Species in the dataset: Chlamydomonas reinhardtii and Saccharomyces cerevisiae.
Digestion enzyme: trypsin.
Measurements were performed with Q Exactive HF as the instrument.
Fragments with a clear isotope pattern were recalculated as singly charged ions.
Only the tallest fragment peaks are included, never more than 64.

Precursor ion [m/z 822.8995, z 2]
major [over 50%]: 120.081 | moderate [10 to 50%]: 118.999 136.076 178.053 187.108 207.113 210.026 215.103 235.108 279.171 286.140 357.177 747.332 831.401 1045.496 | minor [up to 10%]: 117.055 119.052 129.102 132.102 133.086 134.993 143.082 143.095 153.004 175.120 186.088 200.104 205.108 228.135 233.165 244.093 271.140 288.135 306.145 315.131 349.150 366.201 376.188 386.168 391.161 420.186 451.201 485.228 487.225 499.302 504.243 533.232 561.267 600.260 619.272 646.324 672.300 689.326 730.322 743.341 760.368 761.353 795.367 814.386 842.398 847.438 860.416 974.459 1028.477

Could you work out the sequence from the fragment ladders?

Precursor record: m/z 822.8995 | charge 2+ | neutral mass 1643.784 Da.

Stepping through the y ions from the C-terminus, beginning from water plus a proton (19.018):
y1 132.102: +113.084 = L/I
y2 279.171: +147.069 = F
y3 366.201: +87.030 = S
From the final y ion to the full peptide (MH+): 1278.59 = unidentified residues

b ladder (N-terminus first), start = proton (1.007):
b2 215.103: +214.096 = a gap that may be D + V (this step gives no order)
b3 286.140: +71.037 = A
b4 357.177: +71.037 = A
b6 600.260: +243.083 = a gap that may be D + Q, or E + N, or G + W (this step gives no order)
b7 747.332: +147.072 = F
b8 860.416: +113.084 = L/I
b9 974.459: +114.043 = N
b10 1045.496: +71.037 = A

The complement of y 366.201 lies 234.10 from b 1045.496: a gap that may be A + Y, or F + S, or H + P (this step gives no order)

That gives {214.096}AA{243.083}FLNA{234.10}SFL; these steps do not settle the rest. Read L as L or I.

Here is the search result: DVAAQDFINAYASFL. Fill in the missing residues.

214.096 = DV (calculated 214.095)
243.083 = QD (calculated 243.086)
234.10 = YA (calculated 234.100)
Peptide mass: 1643.783 Da (calculated).

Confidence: very strong, 99%
Identified fragments:
mz,ion
132.102,y1
279.171,y2
366.201,y3
215.103,b2
286.140,b3
357.177,b4
600.260,b6
747.332,b7
860.416,b8
974.459,b9
1045.496,b10
842.398,b8-H2O
1028.477,b10-NH3
187.108,a2
814.386,parent-NH3²⁺
143.082,internal AA
186.088,internal NA
200.104,internal AQ
207.113,internal AY-CO
228.135,internal IN
235.108,internal AY
244.093,internal QD
271.140,internal AAQ
306.145,internal AYA
315.131,internal AQD
349.150,internal NAY
376.188,internal DFI
386.168,internal AAQD
391.161,internal QDF
420.186,internal NAYA
504.243,internal QDFI
120.081,immonium F
136.076,immonium Y